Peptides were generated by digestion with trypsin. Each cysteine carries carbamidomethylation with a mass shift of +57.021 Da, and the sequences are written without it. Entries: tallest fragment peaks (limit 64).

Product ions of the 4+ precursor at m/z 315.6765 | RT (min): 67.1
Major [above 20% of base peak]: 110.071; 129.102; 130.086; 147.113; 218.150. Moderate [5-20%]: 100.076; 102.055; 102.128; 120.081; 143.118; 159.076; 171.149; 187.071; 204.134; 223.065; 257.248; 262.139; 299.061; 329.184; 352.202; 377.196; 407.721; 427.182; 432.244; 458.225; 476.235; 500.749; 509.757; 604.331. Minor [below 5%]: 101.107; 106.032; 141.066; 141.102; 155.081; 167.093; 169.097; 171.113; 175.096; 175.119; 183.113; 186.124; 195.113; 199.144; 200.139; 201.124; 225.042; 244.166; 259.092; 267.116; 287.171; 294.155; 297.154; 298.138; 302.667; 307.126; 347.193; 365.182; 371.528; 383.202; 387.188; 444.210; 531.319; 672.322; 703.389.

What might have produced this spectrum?
IKGEEVKEEAK (high)

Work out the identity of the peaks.
- imm. K, 101.107
- imm. E, 102.055
- y1-H2O+, 129.102
- y1-NH3+, 130.086
- b3-H2O++, 141.102
- y1+, 147.113
- y2-H2O+, 200.139
- y2-NH3+, 201.124
- y2+, 218.150
- y5-NH3++, 294.155
- y5++, 302.667
- y3-H2O+, 329.184
- y3+, 347.193
- y6++, 352.202
- internal KEE, 387.188
- y7-H2O++, 407.721
- internal KGEE, 444.210
- y4-H2O+, 458.225
- y4+, 476.235
- y9-H2O++, 500.749
- y9++, 509.757
- y5+, 604.331

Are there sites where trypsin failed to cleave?
2, on the C-terminal side of K2 and K7.

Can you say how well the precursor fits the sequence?
The calculated m/z comes out at 315.6765, for an error of 0.0 ppm.

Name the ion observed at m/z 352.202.
m/z 352.202, ion y6++, the last 6 residues (VKEEAK), charge 2+.

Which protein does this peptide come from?
Signal recognition particle receptor FtsY (ftsY, A0ABD7CCX3, Helicobacter pylori), residues 12 to 22.